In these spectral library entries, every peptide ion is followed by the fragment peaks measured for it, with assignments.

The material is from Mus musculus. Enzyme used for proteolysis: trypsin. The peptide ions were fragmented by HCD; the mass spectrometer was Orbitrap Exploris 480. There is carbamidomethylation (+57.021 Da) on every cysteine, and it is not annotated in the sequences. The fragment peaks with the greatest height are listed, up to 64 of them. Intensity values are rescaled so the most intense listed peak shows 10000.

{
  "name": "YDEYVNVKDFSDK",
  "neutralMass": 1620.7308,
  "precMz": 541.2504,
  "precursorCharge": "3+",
  "peaks": [[110.071, 712], [120.081, 10000, "immonium F"], [129.102, 863, "y1-H2O"], [130.086, 449, "y1-NH3"], [133.042, 385], [136.076, 5327, "immonium Y"], [147.113, 645, "y1"], [165.102, 1198], [169.134, 303], [175.119, 1154], [191.118, 2539], [197.129, 359], [214.118, 291], [217.082, 294], [217.136, 310], [219.112, 2136], [227.803, 253], [233.093, 304], [245.077, 710], [246.126, 361], [251.102, 446, "a2"], [259.109, 266], [265.119, 258], [272.136, 382], [274.118, 550], [276.134, 929], [279.097, 293, "b2"], [280.111, 984], [289.162, 338], [347.172, 291], [349.681, 531], [366.182, 233], [388.230, 1050], [408.142, 362, "b3"], [418.208, 228], [496.240, 519, "y4"], [517.273, 1373, "y9-H2O++"], [573.369, 260], [574.375, 296], [580.361, 225], [588.309, 5059], [611.266, 461, "y5"], [650.293, 458], [698.357, 436], [699.341, 1527], [701.432, 240], [702.439, 411], [716.367, 2786], [727.437, 263], [739.358, 511, "y6"], [754.462, 288], [772.475, 534], [773.470, 1028], [779.328, 434], [780.343, 258], [808.377, 244], [828.407, 240], [838.441, 252, "y7"], [863.435, 2886], [917.458, 226], [934.475, 1245], [935.467, 536], [952.471, 706, "y8"], [1051.544, 240, "y9"]]
}
Match confidence: firm, 99%